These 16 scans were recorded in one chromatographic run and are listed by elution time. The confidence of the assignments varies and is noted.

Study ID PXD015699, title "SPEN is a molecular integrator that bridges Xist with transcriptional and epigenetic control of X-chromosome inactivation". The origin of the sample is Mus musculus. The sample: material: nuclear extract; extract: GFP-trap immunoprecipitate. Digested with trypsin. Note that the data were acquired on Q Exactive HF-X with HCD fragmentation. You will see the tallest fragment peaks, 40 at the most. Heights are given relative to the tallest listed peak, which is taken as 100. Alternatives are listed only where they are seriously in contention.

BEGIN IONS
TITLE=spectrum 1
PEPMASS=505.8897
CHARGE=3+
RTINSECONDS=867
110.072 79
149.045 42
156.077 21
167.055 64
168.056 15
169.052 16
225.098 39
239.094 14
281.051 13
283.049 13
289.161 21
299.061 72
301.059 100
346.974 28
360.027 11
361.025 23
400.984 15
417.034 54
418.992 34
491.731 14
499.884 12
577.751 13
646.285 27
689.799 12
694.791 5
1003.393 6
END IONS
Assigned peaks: y(3)+ +GGR = 289.161; y(10)++ = 491.731; y(12)++ +GD = 577.751; y(13)++ +H = 646.285; y(14)++ +S = 689.799; b(2)+ +HS = 225.098; prec-H2O+++ = 499.884; imm. H = 110.072
Proposed peptide: HSHGDGGNRHGDGGR (probable)
Formula: C57H86N28O22
Calculated mass: 1514.6471 Da
Intensity explained: 29%
Species: Mus musculus
Residues the ladder does not order: G4-D5, G6-D12, G13-R15

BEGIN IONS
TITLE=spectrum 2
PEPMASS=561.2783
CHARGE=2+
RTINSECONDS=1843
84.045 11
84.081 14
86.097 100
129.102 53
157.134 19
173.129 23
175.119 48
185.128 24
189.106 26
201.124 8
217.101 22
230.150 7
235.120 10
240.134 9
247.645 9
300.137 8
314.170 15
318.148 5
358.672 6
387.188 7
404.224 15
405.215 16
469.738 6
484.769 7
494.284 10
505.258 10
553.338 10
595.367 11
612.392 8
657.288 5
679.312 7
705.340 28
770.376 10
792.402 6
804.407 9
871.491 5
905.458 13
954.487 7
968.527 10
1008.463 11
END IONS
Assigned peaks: y(6)+ = 705.340; y(7)+ +V = 804.407; y(8)+ +T = 905.458; y(9)+ +C = 1008.463; b(2)+ +LC = 217.101; b(3)+ +T = 318.148; y(1)-H2O+ = 129.102; y(3)-H2O+ = 387.188; b(3)-H2O+ = 300.137; a(2)+ = 189.106; imm. E-H2O = 84.045; imm. K-NH3 = 84.081; imm. L/I = 86.097
Proposed peptide: LCTVNSVEEK (probable)
Formula: C46H80N12O18S
Calculated mass: 1120.5434 Da
Intensity explained: 49%
Residues the ladder does not order: N5-K10

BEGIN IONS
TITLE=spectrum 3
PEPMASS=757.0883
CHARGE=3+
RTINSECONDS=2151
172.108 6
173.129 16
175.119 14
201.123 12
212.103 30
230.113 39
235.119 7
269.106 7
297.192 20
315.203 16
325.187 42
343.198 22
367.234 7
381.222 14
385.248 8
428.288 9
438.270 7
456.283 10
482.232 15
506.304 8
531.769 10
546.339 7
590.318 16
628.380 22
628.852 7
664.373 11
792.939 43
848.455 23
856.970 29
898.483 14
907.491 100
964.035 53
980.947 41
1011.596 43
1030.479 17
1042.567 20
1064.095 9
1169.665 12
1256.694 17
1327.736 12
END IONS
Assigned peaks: y(6)+ = 628.380; y(10)+ = 1011.596; y(10)++ = 506.304; y(12)+ +SA = 1169.665; y(13)+ +S = 1256.694; y(13)++ = 628.852; y(14)+ +A = 1327.736; y(14)++ = 664.373; y(17)++ +SGL = 792.939; y(18)++ +Q = 856.970; y(19)++ +T = 907.491; y(20)++ +L = 964.035; y(22)++ +SL = 1064.095; b(3)+ +AAS = 230.113; b(4)+ +L = 343.198; b(5)+ +L = 456.283; b(20)++ = 898.483; y(18)-NH3++ = 848.455; b(3)-H2O+ = 212.103; b(4)-H2O+ = 325.187; b(5)-H2O+ = 438.270; a(4)+ = 315.203; a(5)+ = 428.288; int SL-CO = 173.129; int SL = 201.123; int PAK = 297.192; int ASLL = 385.248
Proposed peptide: AASLLTQSGLASSAPAKSPGAQKK (confident)
Formula: C97H169N29O33
Calculated mass: 2268.2438 Da
Intensity explained: 78%
Species: Mus musculus
Residues the ladder does not order: S8-L10, S13-A14, P15-S18, P19-G20, A21-K24

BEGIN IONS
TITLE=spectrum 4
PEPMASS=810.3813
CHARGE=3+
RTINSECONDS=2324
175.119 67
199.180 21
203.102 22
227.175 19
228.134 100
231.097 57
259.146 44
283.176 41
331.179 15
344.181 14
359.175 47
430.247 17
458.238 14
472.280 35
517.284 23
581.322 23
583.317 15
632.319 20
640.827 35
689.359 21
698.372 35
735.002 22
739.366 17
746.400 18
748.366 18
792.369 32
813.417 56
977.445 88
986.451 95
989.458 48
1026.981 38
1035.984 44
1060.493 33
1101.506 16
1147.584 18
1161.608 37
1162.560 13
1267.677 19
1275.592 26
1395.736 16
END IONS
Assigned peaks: y(1)+ +R = 175.119; y(4)+ +GER = 517.284; y(4)++ = 259.146; y(12)++ = 640.827; y(14)++ +SQ = 748.366; y(18)++ = 986.451; y(19)++ +V = 1035.984; y(20)++ +M = 1101.506; b(3)+ +GGL = 228.134; b(4)+ +M = 359.175; b(5)+ +V = 458.238; y(14)-H2O++ = 739.366; y(18)-H2O++ = 977.445; y(19)-H2O++ = 1026.981; a(4)+ = 331.179; a(5)+ = 430.247
Proposed peptide: GGLMVSEMESQPPSRGPGDGERR (probable)
Formula: C97H161N33O36S2
Calculated mass: 2428.1223 Da
Intensity explained: 51%
Species: Mus musculus
Residues the ladder does not order: G1-L3, S6-E9, S10-Q11, P12-D19, G20-R22

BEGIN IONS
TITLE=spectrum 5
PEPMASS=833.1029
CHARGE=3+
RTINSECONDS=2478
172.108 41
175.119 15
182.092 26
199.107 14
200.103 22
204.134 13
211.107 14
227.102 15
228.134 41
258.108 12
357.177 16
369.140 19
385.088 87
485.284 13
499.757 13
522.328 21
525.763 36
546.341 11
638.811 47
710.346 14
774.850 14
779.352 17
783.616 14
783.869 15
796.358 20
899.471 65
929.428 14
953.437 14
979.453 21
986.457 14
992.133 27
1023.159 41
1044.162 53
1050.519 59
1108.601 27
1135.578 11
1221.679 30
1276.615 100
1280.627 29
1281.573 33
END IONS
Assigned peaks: y(6)+ = 710.346; y(9)+ +PKD = 1050.519; y(9)++ = 525.763; y(11)+ +PE = 1276.615; y(11)++ = 638.811; y(16)++ = 899.471; y(20)++ = 1135.578; b(2)+ +VQ = 228.134; b(3)+ +E = 357.177; b(10)+ = 1108.601; b(11)+ +I = 1221.679; b(2)-NH3+ = 211.107; int PT = 199.107; int PE = 227.102; int QE = 258.108; int PPTLI = 522.328
Proposed peptide: VQESQKPPTLIPEPKDSQSNFK (probable)
Formula: C110H177N29O37
Calculated mass: 2496.2860 Da
Intensity explained: 47%
Species: Mus musculus
Residues the ladder does not order: V1-Q2, S4-K6, P7-L10, P12-E13, P14-D16, S17-K22

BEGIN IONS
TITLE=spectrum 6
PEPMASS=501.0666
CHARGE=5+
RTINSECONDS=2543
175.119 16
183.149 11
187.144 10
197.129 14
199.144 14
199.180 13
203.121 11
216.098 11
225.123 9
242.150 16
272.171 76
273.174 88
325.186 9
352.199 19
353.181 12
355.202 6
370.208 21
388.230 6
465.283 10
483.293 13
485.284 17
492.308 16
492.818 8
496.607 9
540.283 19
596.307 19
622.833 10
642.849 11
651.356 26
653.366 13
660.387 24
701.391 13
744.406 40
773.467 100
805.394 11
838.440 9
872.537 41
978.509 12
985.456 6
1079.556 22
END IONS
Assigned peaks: y(7)+ = 805.394; y(11)++ = 651.356; y(13)++ +SV = 744.406; y(13)+++ = 496.607; y(14)+++ +M = 540.283; y(15)++ +G = 838.440; b(2)+ +QL = 242.150; b(4)+ +GA = 370.208; b(5)+ +I = 483.293; y(11)-NH3++ = 642.849; b(2)-NH3+ = 225.123; b(4)-H2O+ = 352.199; b(4)-NH3+ = 353.181; b(5)-H2O+ = 465.283
Proposed peptide: QLGAISQQGMSVQLRVPHSEHAK (probable)
Formula: C106H177N35O33S
Calculated mass: 2500.2969 Da
Intensity explained: 28%
Species: Mus musculus
Residues the ladder does not order: Q1-L2, G3-A4, S6-Q8, S11-V12, Q13-V16, P17-K23

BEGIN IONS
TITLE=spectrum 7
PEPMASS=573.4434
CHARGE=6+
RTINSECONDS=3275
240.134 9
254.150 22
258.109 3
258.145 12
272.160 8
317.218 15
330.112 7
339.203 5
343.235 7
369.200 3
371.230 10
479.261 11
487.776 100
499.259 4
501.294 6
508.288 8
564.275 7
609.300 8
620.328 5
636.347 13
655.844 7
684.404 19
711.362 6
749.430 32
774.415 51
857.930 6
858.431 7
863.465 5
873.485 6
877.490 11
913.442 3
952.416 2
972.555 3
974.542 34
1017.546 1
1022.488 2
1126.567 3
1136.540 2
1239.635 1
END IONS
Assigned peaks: y(3)+ +HGR = 369.200; y(8)++ = 499.259; y(9)+ +E = 1126.567; y(10)+ +I = 1239.635; y(10)++ = 620.328; y(11)++ +A = 655.844; y(14)++ +FEQ = 857.930; b(9)+ = 1022.488; b(10)+ +N = 1136.540; y(12)-NH3++ = 711.362; y(15)-NH3++ = 913.442; y(14)++ 13C = 858.431
Proposed peptide: ALQDQEHTVNQEAEQFEQAIEKDKQEHGR (probable)
Formula: C143H223N45O54
Calculated mass: 3434.6087 Da
Intensity explained: 10%
Species: Mus musculus
Residues the ladder does not order: A1-V9, Q11-Q15, F16-Q18, K22-E26, H27-R29

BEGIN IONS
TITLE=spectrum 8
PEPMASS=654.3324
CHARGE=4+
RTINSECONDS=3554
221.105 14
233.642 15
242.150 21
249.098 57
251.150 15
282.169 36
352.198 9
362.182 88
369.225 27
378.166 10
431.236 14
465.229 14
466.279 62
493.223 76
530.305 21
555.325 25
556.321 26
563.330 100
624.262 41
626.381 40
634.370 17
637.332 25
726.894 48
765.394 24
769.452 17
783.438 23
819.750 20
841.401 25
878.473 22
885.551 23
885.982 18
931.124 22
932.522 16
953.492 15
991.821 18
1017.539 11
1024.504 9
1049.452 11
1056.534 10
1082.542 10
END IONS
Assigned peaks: y(8)+ = 885.551; y(10)++ +SH = 555.325; y(13)++ +DLD = 726.894; y(14)++ +I = 783.438; y(18)++ = 1017.539; b(10)+ = 1049.452
Proposed peptide: TGPMGHTYGFIDLDSHAEALRVVK (possible)

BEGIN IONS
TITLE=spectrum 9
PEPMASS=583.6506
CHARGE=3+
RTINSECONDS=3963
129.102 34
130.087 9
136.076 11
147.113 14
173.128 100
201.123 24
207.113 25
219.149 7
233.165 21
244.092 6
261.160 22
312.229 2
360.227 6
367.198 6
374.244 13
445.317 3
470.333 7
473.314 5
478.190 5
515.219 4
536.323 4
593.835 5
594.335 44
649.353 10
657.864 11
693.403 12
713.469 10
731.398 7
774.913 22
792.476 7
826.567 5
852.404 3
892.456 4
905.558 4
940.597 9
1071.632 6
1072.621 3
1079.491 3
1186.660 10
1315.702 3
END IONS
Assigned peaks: y(1)+ +K = 147.113; y(4)+ +PLL = 470.333; y(6)+ +SR = 713.469; y(8)+ +NL = 940.597; y(9)+ +M = 1071.632; y(9)++ = 536.323; y(10)+ +D = 1186.660; y(10)++ = 593.835; y(11)++ +Q = 657.864; y(12)++ +F = 731.398; y(13)++ +S = 774.913; b(2)+ +SL = 201.123; y(1)-H2O+ = 129.102; y(1)-NH3+ = 130.087; y(11)-NH3++ = 649.353; a(2)+ = 173.128; int QD = 244.092; int SFQD = 478.190
Proposed peptide: SLSFQDMNLSRPLLK (confident)
Formula: C77H129N21O23S
Calculated mass: 1747.9291 Da
Intensity explained: 58%
Species: Mus musculus
Residues the ladder does not order: S1-L2, N8-L9, S10-R11, P12-L14

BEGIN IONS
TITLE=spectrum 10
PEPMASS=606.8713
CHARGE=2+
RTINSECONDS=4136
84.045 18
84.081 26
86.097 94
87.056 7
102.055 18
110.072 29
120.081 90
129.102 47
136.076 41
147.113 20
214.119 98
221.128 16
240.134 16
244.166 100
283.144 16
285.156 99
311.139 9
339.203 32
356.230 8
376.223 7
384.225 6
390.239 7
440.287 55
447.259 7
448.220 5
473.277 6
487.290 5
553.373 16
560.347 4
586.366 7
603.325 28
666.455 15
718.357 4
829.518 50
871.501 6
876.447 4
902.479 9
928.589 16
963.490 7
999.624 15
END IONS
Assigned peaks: y(1)+ +K = 147.113; y(2)+ +P = 244.166; y(4)+ +PV = 440.287; y(5)+ +L = 553.373; y(6)+ +L = 666.455; y(7)+ +Y = 829.518; y(8)+ +V = 928.589; y(9)+ +A = 999.624; b(2)+ +VN = 214.119; b(3)+ +A = 285.156; b(4)+ +V = 384.225; y(1)-H2O+ = 129.102; a(4)+ = 356.230; int VYL = 376.223; int YLL = 390.239; int AVYL = 447.259; int NAVY = 448.220; int YLLP = 487.290; imm. K-NH3 = 84.081; imm. L/I = 86.097; imm. N = 87.056; imm. Y = 136.076
Proposed peptide: VNAVYLLPVPK (confident)
Formula: C59H97N13O14
Calculated mass: 1211.7278 Da
Intensity explained: 70%
Species: Mus musculus
Residues the ladder does not order: V1-N2, P8-V9

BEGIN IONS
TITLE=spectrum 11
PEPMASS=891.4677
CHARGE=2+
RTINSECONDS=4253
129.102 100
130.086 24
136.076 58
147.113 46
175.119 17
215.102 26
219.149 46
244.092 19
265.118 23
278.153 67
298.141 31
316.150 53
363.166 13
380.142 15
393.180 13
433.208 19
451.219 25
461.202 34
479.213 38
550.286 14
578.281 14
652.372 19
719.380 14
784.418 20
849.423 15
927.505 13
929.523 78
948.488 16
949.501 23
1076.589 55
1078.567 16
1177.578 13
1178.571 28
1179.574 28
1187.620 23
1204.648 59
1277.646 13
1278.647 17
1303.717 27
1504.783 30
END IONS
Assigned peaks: y(1)+ +K = 147.113; y(2)+ +M = 278.153; y(3)+ +D = 393.180; y(6)+ +RGL = 719.380; y(8)+ +PL = 929.523; y(9)+ +F = 1076.589; y(10)+ +Q = 1204.648; y(11)+ +V = 1303.717; y(13)++ +TY = 784.418; b(2)+ +VD = 215.102; b(3)+ +T = 316.150; b(4)+ +Y = 479.213; b(5)+ +V = 578.281; b(13)+ = 1504.783; y(1)-H2O+ = 129.102; y(1)-NH3+ = 130.086; y(10)-NH3+ = 1187.620; b(3)-H2O+ = 298.141; b(4)-H2O+ = 461.202; a(4)+ = 451.219; a(5)+ = 550.286; int TY = 265.118; int DTY = 380.142; int PLRGLD = 652.372; imm. Y = 136.076
Proposed peptide: VDTYVQFPLRGLDMK (confident)
Formula: C81H128N20O23S
Calculated mass: 1780.9182 Da
Intensity explained: 75%
Species: Mus musculus
Residues the ladder does not order: V1-D2, P8-L9, R10-L12

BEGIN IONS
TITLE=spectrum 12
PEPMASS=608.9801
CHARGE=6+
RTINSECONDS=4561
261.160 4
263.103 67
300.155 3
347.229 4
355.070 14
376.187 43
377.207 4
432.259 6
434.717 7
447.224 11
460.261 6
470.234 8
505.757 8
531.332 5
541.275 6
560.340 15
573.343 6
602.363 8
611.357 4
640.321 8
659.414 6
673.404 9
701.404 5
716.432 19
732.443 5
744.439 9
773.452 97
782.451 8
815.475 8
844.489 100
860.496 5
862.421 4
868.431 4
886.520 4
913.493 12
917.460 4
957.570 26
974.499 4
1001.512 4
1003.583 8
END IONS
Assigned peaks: y(7)+ = 862.421; y(15)++ = 917.460; b(4)+ = 460.261; b(5)+ +I = 573.343; b(6)+ +Q = 701.404; a(6)+ = 673.404
Proposed peptide: KM(ox)ALIQMGSVEEAVQALIELHNHDLGENHHLR (possible)

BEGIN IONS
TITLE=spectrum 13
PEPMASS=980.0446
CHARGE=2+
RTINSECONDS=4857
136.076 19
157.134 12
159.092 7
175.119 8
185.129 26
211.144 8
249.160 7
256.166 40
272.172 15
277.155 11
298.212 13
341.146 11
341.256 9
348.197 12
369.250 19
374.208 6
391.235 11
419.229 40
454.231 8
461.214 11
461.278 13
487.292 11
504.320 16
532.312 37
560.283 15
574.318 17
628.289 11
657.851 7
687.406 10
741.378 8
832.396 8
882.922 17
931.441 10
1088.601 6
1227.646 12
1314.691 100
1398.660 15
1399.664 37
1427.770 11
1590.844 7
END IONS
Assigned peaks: y(6)+ = 574.318; y(7)+ +I = 687.406; y(11)+ = 1088.601; y(13)+ +PE = 1314.691; y(13)++ = 657.851; y(14)+ +I = 1427.770; y(15)+ +Y = 1590.844; b(2)+ +IA = 185.129; b(3)+ +A = 256.166; b(4)+ +L = 369.250; b(5)+ +Y = 532.312; a(2)+ = 157.134; a(4)+ = 341.256; a(5)+ = 504.320; int IP = 211.144; int LY-CO = 249.160; int LY = 277.155; int YIP = 374.208; int AALY = 419.229; int ALYI = 461.278; int LYIP = 487.292; imm. Y = 136.076
Proposed peptide: IAALYIPESSQVIGLDAAK (probable)
Formula: C89H147N21O28
Calculated mass: 1958.0724 Da
Intensity explained: 65%
Species: Mus musculus
Residues the ladder does not order: I1-A2, P7-E8, S9-V12, G14-K19

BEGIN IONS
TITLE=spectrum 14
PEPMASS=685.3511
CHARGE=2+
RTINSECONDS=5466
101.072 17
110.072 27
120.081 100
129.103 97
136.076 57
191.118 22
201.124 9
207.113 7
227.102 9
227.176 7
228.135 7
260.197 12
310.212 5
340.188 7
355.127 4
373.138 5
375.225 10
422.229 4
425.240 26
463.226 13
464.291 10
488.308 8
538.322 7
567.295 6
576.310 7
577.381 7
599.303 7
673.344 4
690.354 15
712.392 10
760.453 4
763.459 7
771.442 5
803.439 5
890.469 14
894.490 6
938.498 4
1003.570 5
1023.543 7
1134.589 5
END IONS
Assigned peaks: y(2)+ +LK = 260.197; y(4)+ +GF = 464.291; y(5)+ +L = 577.381; y(6)+ +W = 763.459; y(7)+ +M = 894.490; y(8)+ +E = 1023.543; y(9)++ +Q = 576.310; y(1)-H2O+ = 129.103; y(9)-NH3+ = 1134.589; y(9)-H2O++ = 567.295; a(2)+ = 191.118; imm. Q = 101.072; imm. F = 120.081
Proposed peptide: AFQEMWLGFLK (confident)
Formula: C67H96N14O15S
Calculated mass: 1368.6900 Da
Intensity explained: 52%
Species: Mus musculus
Residues the ladder does not order: A1-F2, G8-F9, L10-K11

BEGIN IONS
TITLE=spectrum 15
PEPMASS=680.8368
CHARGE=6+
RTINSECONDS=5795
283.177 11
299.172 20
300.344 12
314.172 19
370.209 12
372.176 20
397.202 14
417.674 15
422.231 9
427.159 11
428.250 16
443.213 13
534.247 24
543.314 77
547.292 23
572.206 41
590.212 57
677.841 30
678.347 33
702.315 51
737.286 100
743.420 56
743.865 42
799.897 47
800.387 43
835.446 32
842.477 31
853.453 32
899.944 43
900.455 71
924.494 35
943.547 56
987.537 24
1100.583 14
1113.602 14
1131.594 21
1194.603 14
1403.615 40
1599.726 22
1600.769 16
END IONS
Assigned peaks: y(4)+ = 534.247; y(11)+ = 1403.615; y(11)++ = 702.315; y(13)+ +PV = 1599.726; y(13)++ = 800.387; y(20)++ = 1194.603; b(4)+ = 427.159; b(5)+ +Y = 590.212; b(6)+ +F = 737.286; b(7)++ +P = 417.674; b(5)-H2O+ = 572.206; prec-H2O^6 = 677.841; int LEA = 314.172
Proposed peptide: HSDSYFPPPPGTVGGPVLEALSKFPVPELHMFDHFCK (possible)
Probable second peptide in the scan: LEEALMADMLAHVEELAR [z=3] - b(3)+ = 372.176; b(4)+ = 443.213; y(7)+ = 853.453; y(8)+ = 924.494

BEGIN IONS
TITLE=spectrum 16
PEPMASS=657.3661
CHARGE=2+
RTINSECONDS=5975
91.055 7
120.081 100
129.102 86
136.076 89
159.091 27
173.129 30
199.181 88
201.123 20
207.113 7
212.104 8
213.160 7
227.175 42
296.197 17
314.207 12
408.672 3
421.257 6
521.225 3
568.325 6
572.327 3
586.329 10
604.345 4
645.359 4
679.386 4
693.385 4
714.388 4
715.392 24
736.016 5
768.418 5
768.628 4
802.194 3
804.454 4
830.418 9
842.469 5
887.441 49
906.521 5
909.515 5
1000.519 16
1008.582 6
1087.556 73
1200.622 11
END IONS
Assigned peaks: y(3)+ +FVR = 421.257; y(4)+ +F = 568.325; y(5)+ +F = 715.392; y(6)+ +D = 830.418; y(7)+ +G = 887.441; y(8)+ +L = 1000.519; y(9)+ +S = 1087.556; b(2)+ +IL = 227.175; b(3)+ +S = 314.207; b(3)-H2O+ = 296.197; a(2)+ = 199.181; int LS-CO = 173.129; int LS = 201.123; imm. F = 120.081
Proposed peptide: ILSLGDFFFVR (confident)
Formula: C65H96N14O15
Calculated mass: 1312.7180 Da
Intensity explained: 61%
Species: Mus musculus
Residues the ladder does not order: F9-R11